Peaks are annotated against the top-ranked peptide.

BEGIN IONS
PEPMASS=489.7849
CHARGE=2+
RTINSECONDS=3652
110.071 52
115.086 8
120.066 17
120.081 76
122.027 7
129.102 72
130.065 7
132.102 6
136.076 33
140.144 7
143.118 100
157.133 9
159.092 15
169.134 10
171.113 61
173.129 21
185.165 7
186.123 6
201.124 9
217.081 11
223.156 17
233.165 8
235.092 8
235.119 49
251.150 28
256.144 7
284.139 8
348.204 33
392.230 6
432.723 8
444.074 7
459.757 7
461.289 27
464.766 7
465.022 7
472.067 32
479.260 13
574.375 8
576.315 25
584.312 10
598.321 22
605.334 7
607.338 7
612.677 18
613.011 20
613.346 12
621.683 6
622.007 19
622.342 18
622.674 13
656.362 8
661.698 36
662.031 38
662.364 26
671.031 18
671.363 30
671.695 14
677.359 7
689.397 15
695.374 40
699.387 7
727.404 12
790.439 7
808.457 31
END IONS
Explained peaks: 120.066 is y1, 235.092 is y2, 598.321 is y5, 695.374 is y6, 808.457 is y7, 171.113 is b2, 217.081 is y2-H2O, 677.359 is y6-H2O, 143.118 is a2, 348.204 is int. LPH, 461.289 is int. LPHI, 479.260 is int. HILD, 576.315 is int. PHILD, 110.071 is immonium H
Peptide: AVLPHILDT - 99%
Modifications: none
Monoisotopic mass: 977.5546 Da
Intensity explained: 35%
Cleavages seen: 5 of 8
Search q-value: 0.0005
Protein: Protein disulfide-isomerase A6 (PDIA6, Q15084)
Location: 300-308
Measured neutral mass: 977.555 Da
Stretches of unproven order: A1-V2, H5-L7

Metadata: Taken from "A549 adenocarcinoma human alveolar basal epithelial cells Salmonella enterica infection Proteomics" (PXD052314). Species listed for the study: Escherichia coli and Homo sapiens. Keep in mind that nobody digested this sample with a protease before measuring it. Instrument used: Orbitrap Exploris 480. Fragmentation used: HCD.